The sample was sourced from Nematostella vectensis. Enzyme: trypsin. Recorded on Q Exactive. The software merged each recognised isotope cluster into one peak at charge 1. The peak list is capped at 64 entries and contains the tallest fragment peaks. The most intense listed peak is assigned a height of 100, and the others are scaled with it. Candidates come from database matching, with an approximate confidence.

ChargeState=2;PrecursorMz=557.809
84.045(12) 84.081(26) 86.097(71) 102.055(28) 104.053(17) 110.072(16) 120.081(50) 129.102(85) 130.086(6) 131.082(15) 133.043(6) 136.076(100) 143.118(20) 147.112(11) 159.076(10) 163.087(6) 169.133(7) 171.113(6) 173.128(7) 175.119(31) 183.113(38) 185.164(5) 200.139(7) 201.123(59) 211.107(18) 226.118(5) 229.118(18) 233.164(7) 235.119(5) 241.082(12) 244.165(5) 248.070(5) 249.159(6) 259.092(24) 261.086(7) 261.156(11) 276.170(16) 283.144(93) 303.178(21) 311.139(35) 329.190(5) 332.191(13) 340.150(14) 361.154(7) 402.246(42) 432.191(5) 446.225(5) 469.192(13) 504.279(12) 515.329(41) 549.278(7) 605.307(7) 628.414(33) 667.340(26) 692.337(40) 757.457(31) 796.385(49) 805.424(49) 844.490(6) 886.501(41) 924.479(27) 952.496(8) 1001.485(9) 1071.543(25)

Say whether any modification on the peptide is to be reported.
No, none to report.

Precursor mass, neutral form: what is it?
1113.603 Da. Working: subtract the proton mass 1.00728 from the m/z, then multiply by 2.

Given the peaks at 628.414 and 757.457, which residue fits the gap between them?
Subtraction gives 129.043, which matches the residue mass of glutamate (E) (129.043).

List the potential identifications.
EVEELLVQR, probability 99%

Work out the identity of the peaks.
imm L/I 86.097 | a(2) 201.123 | y(3) 402.246 | y(7) 886.501 | y(4) 515.329 | y(5) 628.414 | y(1) 175.119 | y(6) 757.457 | a(1) 102.055 | y(2) 303.178 | b(2) 229.118 | b(2)-H2O 211.107 | b(3)-H2O 340.150 | b(4)-H2O 469.192 | imm E-H2O 84.045

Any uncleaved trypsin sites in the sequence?
None were missed.

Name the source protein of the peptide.
Pre-mRNA-splicing factor ISY1 homolog (NEMVEDRAFT_v1g162359, A7RT52), residues 247 to 255.